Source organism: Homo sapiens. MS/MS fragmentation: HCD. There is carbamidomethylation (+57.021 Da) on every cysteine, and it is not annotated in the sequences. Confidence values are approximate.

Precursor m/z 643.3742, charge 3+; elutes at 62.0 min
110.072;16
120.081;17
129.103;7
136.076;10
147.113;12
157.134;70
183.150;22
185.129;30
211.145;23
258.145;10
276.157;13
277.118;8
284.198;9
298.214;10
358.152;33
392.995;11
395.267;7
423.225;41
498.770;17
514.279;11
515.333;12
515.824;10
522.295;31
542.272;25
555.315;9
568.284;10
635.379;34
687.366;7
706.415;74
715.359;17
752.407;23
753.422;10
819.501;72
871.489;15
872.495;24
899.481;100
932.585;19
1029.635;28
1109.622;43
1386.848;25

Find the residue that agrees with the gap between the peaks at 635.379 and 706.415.
A gap of 71.036 fits alanine (A), residue mass 71.037.

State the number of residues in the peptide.
It has 17 residues.

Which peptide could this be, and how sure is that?
  AIYGHPLFPLLALVFEK [99%]

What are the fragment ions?
mz,ion
110.072,H immonium
120.081,F immonium
129.103,y_1-H2O
136.076,Y immonium
147.113,y_1
157.134,a_2
183.150,internal PL-CO
185.129,b_2
211.145,internal PL
258.145,y_2-H2O
276.157,y_2
277.118,internal FE
284.198,internal ALV
298.214,internal LLA
358.152,internal YGH
395.267,internal PLLA
423.225,y_3
498.770,b_9++
514.279,a_5
522.295,y_4
542.272,b_5
555.315,b_10++
635.379,y_5
706.415,y_6
752.407,b_7
819.501,y_7
871.489,a_8
872.495,y_15++
899.481,b_8
932.585,y_8
1029.635,y_9
1109.622,b_10
1386.848,y_12

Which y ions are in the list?
y1, y2, y3, y4, y5, y6, y7, y8, y9, y12 and y15.

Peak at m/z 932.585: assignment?
m/z 932.585 is y_8: the last 8 residues (LLALVFEK), charge 1+.

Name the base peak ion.
You are looking at b_8 at m/z 899.481, which corresponds to the first 8 residues (AIYGHPLF), charge 1+.